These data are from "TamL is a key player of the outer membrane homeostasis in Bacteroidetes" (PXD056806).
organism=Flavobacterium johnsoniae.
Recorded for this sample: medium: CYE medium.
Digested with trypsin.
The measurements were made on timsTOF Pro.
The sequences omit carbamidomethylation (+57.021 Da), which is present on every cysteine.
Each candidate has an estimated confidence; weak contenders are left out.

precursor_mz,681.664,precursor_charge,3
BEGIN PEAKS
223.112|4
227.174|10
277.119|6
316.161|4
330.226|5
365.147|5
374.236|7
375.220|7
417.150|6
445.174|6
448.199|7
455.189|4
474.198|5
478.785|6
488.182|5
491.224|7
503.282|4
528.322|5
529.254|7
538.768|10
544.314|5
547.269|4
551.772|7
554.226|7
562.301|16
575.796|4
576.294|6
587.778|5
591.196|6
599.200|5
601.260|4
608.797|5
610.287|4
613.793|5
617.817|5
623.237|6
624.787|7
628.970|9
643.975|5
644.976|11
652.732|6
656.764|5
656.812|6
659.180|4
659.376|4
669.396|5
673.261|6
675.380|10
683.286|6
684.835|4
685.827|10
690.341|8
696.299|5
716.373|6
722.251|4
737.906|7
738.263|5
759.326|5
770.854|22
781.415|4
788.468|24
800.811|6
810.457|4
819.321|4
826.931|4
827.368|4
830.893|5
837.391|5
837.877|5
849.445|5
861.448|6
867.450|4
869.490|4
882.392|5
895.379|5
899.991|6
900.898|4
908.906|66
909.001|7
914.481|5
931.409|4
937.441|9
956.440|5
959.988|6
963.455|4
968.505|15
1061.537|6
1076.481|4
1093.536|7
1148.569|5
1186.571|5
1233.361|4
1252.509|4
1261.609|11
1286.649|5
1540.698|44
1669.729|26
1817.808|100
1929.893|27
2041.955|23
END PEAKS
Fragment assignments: 675.380 y6, 861.448 y7 +W, 1061.537 y9 +EA, 1148.569 y10 +S, 684.835 y12^2 +GY, 1540.698 y14 +GD, 770.854 y14^2, 1669.729 y15 +E, 908.906 y16^2 +F, 1929.893 y17 +L, 227.174 b2 +IL, 503.282 b4 +FE, 528.322 y5-18, 914.481 y8-18, 956.440 y17-18^2, 474.198 int. SEAW
Top candidate: ILFEGDGYSEAWEKEAAK - secure, 98%
Modified residues: none
Molecular formula: C93H135N21O31
Share of listed intensity explained: 29%
Bond coverage: 9 of 17
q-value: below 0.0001
Source protein: Glutamine synthetase (SAMN05444388_10593, A0A1M5NQH1)
Order not fixed by the main ion series: G5-D6, G7-Y8, E10-A11, E13-K18